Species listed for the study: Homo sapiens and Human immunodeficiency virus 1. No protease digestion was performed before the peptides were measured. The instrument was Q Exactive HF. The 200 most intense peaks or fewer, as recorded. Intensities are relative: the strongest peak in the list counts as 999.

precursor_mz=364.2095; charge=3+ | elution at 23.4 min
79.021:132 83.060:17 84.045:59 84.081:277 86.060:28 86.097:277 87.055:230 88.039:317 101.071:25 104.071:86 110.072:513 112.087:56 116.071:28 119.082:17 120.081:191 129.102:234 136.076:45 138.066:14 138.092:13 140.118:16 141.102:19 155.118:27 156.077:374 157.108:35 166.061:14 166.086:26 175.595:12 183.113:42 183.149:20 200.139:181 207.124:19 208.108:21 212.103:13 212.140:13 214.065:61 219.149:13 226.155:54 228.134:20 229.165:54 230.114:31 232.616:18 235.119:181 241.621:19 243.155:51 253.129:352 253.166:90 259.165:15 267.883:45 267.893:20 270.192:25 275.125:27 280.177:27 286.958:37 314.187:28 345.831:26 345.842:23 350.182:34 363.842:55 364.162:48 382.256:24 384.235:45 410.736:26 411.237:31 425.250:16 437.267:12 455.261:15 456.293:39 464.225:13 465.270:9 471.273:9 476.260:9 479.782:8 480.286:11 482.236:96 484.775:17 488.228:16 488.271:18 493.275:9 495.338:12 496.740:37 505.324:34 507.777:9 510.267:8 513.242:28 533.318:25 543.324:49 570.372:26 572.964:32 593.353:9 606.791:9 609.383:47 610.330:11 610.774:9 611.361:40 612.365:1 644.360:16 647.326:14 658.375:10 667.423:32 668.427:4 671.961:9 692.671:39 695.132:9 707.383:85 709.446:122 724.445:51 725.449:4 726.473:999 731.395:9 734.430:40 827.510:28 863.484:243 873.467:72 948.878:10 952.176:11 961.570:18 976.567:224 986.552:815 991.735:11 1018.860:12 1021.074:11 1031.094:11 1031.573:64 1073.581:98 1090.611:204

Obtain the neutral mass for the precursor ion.
1089.607 Da, obtained as 3 × (m/z − 1.00728).

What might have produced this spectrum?
NLRPKTQPH
Estimated probability: 99%
Lower-ranked matches: n/a

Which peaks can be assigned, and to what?
156.08  y_1
253.13  y_2
482.24  y_4
241.62  y_4^2
610.33  y_5
707.38  y_6
863.48  y_7
976.57  y_8
228.13  b_2
384.24  b_3
609.38  b_5
138.07  y_1-18
235.12  y_2-18
464.23  y_4-18
232.62  y_4-18^2
479.78  y_8-18^2
411.24  b_7-17^2
87.06  a_1
200.14  a_2
1090.61  parent
382.26  int(RPK)
455.26  int(PKTQ)
495.34  int(LRPK)
84.05  imm Q-17
84.08  imm K-17
86.10  imm L/I
101.07  imm Q
110.07  imm H
112.09  imm R-17

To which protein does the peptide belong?
General transcription factor 3C polypeptide 1 (GTF3C1, Q12789, Homo sapiens), residues 503 to 511.